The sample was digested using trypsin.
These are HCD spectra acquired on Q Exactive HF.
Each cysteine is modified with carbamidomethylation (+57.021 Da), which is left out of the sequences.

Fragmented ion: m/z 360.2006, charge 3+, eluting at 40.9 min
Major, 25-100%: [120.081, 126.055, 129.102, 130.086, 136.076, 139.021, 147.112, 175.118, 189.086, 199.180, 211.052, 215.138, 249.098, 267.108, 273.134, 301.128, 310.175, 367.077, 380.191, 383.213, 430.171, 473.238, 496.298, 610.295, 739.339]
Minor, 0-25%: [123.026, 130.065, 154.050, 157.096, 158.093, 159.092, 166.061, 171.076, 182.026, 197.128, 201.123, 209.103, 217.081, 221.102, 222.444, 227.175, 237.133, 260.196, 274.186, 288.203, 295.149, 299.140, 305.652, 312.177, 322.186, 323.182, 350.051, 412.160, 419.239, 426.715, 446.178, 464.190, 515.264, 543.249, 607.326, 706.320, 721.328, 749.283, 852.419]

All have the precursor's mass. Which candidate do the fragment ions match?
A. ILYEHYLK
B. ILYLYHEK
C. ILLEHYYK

ILLEHYYK, labeled C. The counts of b and y ions that match are 5 for A, 4 for B and 9 for C.

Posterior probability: 0.99
Identified fragments:
ion	m/z
a2	199.180
y1-H2O	129.102
internal-EHY	430.171
y1	147.112
y1-NH3	130.086
Y immonium	136.076
internal-LEH	380.191
y3	473.238
y5	739.339
y4	610.295
y2	310.175
internal-EHY-H2O	412.160
y6	852.419
b2	227.175
y4^2	305.652
y5-H2O	721.328
y6^2	426.715
internal-HYY	464.190